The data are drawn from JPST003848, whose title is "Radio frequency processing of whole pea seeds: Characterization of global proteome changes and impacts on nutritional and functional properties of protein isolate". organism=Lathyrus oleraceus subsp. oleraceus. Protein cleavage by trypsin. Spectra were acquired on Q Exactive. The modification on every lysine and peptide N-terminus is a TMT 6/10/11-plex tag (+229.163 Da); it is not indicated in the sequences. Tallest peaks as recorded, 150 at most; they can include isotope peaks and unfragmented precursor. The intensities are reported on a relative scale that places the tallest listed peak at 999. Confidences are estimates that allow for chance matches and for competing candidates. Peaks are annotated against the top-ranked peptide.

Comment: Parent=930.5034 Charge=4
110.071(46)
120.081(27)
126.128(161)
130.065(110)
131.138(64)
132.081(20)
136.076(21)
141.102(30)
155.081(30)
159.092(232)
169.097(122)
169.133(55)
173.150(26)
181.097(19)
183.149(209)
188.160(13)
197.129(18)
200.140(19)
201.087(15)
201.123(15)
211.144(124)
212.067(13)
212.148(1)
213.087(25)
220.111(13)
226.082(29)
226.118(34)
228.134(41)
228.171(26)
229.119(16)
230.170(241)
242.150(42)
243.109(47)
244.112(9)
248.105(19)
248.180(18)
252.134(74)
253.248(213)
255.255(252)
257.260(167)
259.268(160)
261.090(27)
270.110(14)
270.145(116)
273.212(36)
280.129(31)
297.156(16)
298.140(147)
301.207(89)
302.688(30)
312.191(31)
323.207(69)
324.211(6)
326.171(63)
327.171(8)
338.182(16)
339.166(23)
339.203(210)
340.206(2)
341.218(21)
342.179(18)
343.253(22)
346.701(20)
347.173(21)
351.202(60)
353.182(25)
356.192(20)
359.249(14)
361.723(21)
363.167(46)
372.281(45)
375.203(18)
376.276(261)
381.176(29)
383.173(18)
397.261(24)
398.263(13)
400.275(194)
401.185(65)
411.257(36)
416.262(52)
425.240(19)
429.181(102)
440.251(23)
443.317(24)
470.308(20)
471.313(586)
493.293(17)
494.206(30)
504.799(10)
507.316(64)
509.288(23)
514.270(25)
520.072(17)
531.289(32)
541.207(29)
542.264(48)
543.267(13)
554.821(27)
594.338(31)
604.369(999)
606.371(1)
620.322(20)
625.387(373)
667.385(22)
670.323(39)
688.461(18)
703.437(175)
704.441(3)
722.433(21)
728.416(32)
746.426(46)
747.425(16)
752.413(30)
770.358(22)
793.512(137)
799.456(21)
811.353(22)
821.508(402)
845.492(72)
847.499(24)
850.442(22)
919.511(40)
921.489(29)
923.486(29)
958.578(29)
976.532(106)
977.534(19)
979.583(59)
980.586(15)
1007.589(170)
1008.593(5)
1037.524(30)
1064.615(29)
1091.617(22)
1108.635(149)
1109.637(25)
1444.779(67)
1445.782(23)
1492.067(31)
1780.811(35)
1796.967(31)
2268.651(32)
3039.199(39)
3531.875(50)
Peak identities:
* 604.369 = y3
* 471.313 = b3
* 821.508 = b7
* 625.387 = b5
* 376.276 = y1
* 230.170 = whole tag
* 159.092 = immonium W
* 339.203 = int(PIQ)
* 183.149 = int(PI-CO)
* 400.275 = b2
* 703.437 = y4
* 1007.589 = b8
* 126.128 = reporter
* 1108.635 = b9
* 298.140 = int(PAE)
* 793.512 = a7
* 211.144 = int(PI)
* 169.097 = int(AP)
* 270.145 = int(PAT)
* 976.532 = y7
* 429.181 = int(MPAE)
* 301.207 = b1
* 252.134 = int(PGP)
* 401.185 = int(PATM)
* 507.316 = y2
* 131.138 = reporter
* 326.171 = int(EVP)
* 351.202 = int(PGPV)
* 169.133 = int(PV-CO)
* 542.264 = int(PAEMI)
* 243.109 = int(QN)
* 372.281 = a2
* 242.150 = int(IQ)
* 228.134 = int(NL)
* 919.511 = y6
* 670.323 = int(PAEMIQ)
* 273.212 = a1
* 226.118 = int(QP)
* 312.191 = int(TPI)
* 280.129 = int(PAE-H2O)
* 302.688 = y3++
* 141.102 = int(AP-CO)
* 155.081 = int(PG)
* 261.090 = int(EM)
* 1109.637 = b9 M+1
* 443.317 = a3
* 440.251 = int(TPIQ)
* 722.433 = b6
* 356.192 = int(IQN)
* 200.140 = int(NL-CO)
* 977.534 = y7 M+1
* 197.129 = int(PV)
* 297.156 = int(QPA)
* 229.119 = int(EV)
* 201.087 = int(AE)
* 201.123 = int(EV-CO)
* 359.249 = y1-NH3
* 543.267 = int(PAEMI) M+1
* 244.112 = int(QN) M+1
* 327.171 = int(EVP) M+1
* 1008.593 = b8 M+1
* 704.441 = y4 M+1
* 340.206 = int(PIQ) M+1
* 212.148 = int(PI) M+1
Assignment: AVAPGPVWTPIQPATMPAEMIQNLGSEVPMK (0.99)
Modifications: only the fixed ones
Molecular formula: C162[13C]8H274N38[15N]2O46S3
Cleavages seen: 14 of 30
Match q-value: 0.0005
From protein: NADPH-dependent aldehyde reductase 1 (KIW84_040221, A0A9D4X4R2)
Residues: 224-254
Precursor neutral mass: 3717.984 Da